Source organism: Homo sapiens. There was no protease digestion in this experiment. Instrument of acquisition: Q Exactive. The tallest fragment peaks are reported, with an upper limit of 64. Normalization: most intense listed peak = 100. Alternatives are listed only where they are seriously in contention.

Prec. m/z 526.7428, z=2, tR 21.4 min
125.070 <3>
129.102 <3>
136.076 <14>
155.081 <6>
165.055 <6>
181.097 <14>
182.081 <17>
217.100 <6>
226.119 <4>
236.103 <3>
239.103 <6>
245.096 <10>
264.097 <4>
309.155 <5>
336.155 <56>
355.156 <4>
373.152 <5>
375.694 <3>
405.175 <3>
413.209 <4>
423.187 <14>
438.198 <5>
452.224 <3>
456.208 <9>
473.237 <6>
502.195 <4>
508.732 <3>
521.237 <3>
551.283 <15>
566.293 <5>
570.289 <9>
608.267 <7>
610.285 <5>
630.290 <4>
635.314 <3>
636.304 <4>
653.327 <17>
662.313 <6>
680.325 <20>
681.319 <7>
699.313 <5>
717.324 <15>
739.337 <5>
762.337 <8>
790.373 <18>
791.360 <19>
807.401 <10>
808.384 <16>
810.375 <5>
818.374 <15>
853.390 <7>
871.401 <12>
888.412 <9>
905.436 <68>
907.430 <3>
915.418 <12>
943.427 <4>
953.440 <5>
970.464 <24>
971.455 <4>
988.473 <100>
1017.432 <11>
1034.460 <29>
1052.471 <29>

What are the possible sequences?
M[Oxidation]PQEKSPGY
Match probability: 99%
Close rivals: n/a

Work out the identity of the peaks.
182.081 (y1), 239.103 (y2), 336.155 (y3), 423.187 (y4), 551.283 (y5), 680.325 (y6), 808.384 (y7), 905.436 (y8), 245.096 (b2), 373.152 (b3), 502.195 (b4), 630.290 (b5), 717.324 (b6), 871.401 (b8), 405.175 (y4-H2O), 662.313 (y6-H2O), 790.373 (y7-H2O), 791.360 (y7-NH3), 888.412 (y8-NH3), 181.097 (b2-CH4SO), 309.155 (b3-CH4SO), 438.198 (b4-CH4SO), 566.293 (b5-CH4SO), 653.327 (b6-CH4SO), 699.313 (b6-H2O), 807.401 (b8-CH4SO), 853.390 (b8-H2O), 217.100 (a2), 1052.471 (prec), 155.081 (internal-PG), 226.119 (internal-PQ), 473.237 (internal-QEKS), 570.289 (internal-PQEKS), 136.076 (Imm-Y)
Looks chimeric with: M[Oxidation]PAATDNRY (2+), giving 452.224 (y3), 739.337 (y6), 810.375 (y7), 907.430 (y8)